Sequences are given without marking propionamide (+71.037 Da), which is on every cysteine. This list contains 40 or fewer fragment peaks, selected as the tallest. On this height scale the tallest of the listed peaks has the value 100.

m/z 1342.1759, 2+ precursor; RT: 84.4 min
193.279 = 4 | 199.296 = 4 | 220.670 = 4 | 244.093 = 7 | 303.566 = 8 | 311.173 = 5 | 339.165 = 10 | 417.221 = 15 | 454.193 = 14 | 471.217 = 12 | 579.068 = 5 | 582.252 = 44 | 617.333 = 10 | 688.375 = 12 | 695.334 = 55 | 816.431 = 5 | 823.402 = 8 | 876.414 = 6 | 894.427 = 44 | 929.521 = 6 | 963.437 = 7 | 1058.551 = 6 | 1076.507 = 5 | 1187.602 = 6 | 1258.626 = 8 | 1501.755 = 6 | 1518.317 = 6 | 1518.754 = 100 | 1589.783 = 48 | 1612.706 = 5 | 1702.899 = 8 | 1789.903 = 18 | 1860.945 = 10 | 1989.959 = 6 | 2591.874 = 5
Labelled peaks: 244.093 is internal-DQ, 311.173 is a3, 339.165 is b3, 417.221 is y3, 454.193 is b4, 471.217 is internal-NLDQ, 582.252 is b5, 617.333 is y5, 688.375 is y6, 695.334 is b6, 816.431 is y7, 823.402 is b7, 876.414 is b8-H2O, 894.427 is b8, 929.521 is y8, 963.437 is b9-H2O, 1058.551 is y9, 1187.602 is y10, 1258.626 is y11, 1501.755 is y13-NH3, 1518.754 is y13, 1589.783 is y14, 1702.899 is y15, 1789.903 is y16, 1860.945 is y17
ID: [-17.0265]-QNLDQLQASLAPYAEELQATVNQR
Conf.: high, 99%
Lower-ranked matches: none in contention
Precursor error: +4.6 ppm
Share of listed intensity explained: 90%
Backbone bonds with an ion: 17 of 23
Protein: Apolipoprotein A-IV (APOA4, Q32PJ2)
Position in protein: 170-193
Precursor neutral mass: 2682.337 Da
Order not shown by the fragments: Q1-L3, P12-Y13, T20-V21, N22-R24

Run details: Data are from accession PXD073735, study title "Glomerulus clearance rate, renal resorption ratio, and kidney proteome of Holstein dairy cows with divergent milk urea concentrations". The specimen is from Bos taurus. The sample: strain: German Holstein; material: kidney cortex and medulla; medium: total mixed ration, 15% crude protein. Proteolysis was carried out with trypsin. Spectra were acquired on Q Exactive HF.